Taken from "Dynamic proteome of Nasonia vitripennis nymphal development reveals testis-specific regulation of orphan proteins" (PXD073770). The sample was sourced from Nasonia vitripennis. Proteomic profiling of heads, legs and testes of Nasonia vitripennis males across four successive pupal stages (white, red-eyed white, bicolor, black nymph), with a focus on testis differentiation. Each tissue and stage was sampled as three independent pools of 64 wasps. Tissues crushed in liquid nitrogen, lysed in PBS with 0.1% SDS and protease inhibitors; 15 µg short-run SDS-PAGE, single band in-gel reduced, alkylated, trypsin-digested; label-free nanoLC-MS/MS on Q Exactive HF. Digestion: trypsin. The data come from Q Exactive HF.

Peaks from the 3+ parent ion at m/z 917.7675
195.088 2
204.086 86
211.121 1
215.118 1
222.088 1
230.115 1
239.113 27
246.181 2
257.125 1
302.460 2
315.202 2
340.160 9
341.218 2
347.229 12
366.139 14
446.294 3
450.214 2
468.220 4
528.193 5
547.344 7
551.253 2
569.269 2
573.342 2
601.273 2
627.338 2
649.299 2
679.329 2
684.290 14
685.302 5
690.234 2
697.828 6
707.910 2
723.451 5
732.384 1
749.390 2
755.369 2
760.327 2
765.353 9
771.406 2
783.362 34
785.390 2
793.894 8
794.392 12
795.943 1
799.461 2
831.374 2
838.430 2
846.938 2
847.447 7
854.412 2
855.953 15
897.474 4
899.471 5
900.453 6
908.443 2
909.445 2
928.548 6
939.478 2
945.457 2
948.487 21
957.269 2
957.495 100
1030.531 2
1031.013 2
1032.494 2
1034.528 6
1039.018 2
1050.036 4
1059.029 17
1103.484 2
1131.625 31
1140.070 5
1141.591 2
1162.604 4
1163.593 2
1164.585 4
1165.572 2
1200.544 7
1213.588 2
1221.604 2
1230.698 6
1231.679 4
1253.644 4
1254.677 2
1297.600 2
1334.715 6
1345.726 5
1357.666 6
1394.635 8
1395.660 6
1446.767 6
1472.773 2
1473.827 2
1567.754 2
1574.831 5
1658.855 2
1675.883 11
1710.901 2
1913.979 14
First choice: THTQTDVPAN[+1038.3751]VTVTVK via the M+2 peak, 0.90
Modifications: an N-glycan of composition HexNAc2Hex3Fuc1 on N10
Monoisotopic mass: 2748.2699 Da
Measured neutral mass: 2750.281 Da (M+2 peak)
Residues whose order the peaks leave open: T1-H2, P8-V11, V15-K16
Annotation:
mz,ion
246.181,y(2)
347.229,y(3)
446.294,y(4)
547.344,y(5)
928.548,y(9)
1472.773,y(14)
239.113,b(2)
340.160,b(3)
468.220,b(4)
569.269,b(5)
684.290,b(6)
783.362,b(7)
315.202,y(6)-NH3++
450.214,b(4)-H2O
551.253,b(5)-H2O
765.353,b(7)-H2O
211.121,a(2)
755.369,a(7)
204.086,ox HexNAc
366.139,ox HexHexNAc
528.193,ox Hex2HexNAc
855.953,Y0++
957.495,Y1++
1030.531,Y1+Fuc++
1059.029,Y2++
1140.070,Y3++
1710.901,Y0
1913.979,Y1
230.115,int TQ